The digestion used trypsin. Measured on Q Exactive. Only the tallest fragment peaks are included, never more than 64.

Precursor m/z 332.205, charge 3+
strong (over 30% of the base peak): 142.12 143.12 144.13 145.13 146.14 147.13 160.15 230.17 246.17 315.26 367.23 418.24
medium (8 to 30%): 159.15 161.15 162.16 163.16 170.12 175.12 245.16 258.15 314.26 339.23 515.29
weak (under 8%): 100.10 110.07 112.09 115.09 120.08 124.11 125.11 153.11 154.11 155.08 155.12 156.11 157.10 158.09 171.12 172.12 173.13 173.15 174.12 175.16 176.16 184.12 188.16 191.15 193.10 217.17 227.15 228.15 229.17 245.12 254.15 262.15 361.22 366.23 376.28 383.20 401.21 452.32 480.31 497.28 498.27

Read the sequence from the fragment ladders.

Precursor record: m/z 332.205 | charge 3+ | neutral mass 993.593 Da.

y-ion series, C-terminus onward, starting at 19.018 (water plus a proton):
y1 175.12: +156.10 = R
y2 262.15: +87.03 = S
y3 361.22: +99.07 = V
y4 418.24: +57.02 = G
y5 515.29: +97.05 = P
The whole peptide (MH+) lies 479.31 above the last y ion, matching a gap that could be H + L/I, after taking off the terminal +229.16

b ions in order from the N-terminus, measured from a proton (1.007):
b1 367.23: +366.22 = H with the terminal +229.16
b2 480.31: +113.08 = L/I

Record: peptide [+229.1629]-HLPGVSR, matched; mass 993.592 Da, calculated. The ladders do not distinguish L from I.

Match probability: 99%
Ions assigned: 110.07 -> imm H; 112.09 -> imm R-NH3; 158.09 -> y1-NH3; 175.12 -> y1; 184.12 -> b1++; 230.17 -> whole tag; 245.12 -> y2-NH3; 258.15 -> y5++; 262.15 -> y2; 339.23 -> a1; 361.22 -> y3; 367.23 -> b1; 401.21 -> y4-NH3; 418.24 -> y4; 452.32 -> a2; 480.31 -> b2; 497.28 -> y5-H2O; 498.27 -> y5-NH3; 515.29 -> y5